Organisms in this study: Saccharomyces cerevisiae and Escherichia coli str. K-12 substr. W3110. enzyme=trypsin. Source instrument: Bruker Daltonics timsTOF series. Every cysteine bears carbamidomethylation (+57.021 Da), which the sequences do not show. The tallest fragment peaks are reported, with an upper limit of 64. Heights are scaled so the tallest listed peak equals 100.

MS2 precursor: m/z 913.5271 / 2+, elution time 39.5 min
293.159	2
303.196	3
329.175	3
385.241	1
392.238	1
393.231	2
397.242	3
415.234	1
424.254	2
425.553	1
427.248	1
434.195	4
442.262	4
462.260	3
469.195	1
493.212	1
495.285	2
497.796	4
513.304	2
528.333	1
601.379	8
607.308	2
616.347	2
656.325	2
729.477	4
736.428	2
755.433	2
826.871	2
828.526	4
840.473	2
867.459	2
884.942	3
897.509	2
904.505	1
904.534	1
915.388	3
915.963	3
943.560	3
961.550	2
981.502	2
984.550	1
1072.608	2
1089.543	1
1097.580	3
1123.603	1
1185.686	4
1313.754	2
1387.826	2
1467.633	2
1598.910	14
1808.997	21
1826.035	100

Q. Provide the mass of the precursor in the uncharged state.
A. 1825.040 Da, from (m/z − 1.00728) × 2.

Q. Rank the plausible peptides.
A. QVTIAQLEDVKPLLMK
Estimated confidence: confident

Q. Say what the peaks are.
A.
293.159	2 ?
303.196	3 ?
329.175	3 ?
385.241	1 int VTIA
392.238	1 ?
393.231	2 ?
397.242	3 ?
415.234	1 ?
424.254	2 b4-H2O
425.553	1 ?
427.248	1 ?
434.195	4 ?
442.262	4 b4
462.260	3 ?
469.195	1 ?
493.212	1 ?
495.285	2 b5-H2O
497.796	4 ?
513.304	2 b5
528.333	1 ?
601.379	8 y5
607.308	2 ?
616.347	2 ?
656.325	2 ?
729.477	4 y6
736.428	2 b7-H2O
755.433	2 ?
826.871	2 ?
828.526	4 y7
840.473	2 b15^2+
867.459	2 ?
884.942	3 ?
897.509	2 ?
904.505	1 ?
904.534	1 parent-H2O^2+
915.388	3 ?
915.963	3 ?
943.560	3 y8
961.550	2 ?
981.502	2 b9-NH3
984.550	1 ?
1072.608	2 y9
1089.543	1 ?
1097.580	3 b10
1123.603	1 ?
1185.686	4 y10
1313.754	2 y11
1387.826	2 ?
1467.633	2 ?
1598.910	14 y14
1808.997	21 ?
1826.035	100 parent

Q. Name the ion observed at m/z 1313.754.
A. mz=1313.754; ion=y11; description=the last 11 residues (QLEDVKPLLMK), charge 1+

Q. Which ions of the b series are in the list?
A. b4, b5, b10 and b15.

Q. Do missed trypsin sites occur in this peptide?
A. It has none.

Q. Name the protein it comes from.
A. High-affinity zinc uptake system protein ZnuA (znuA, P39172, Escherichia coli), residues 101 to 116.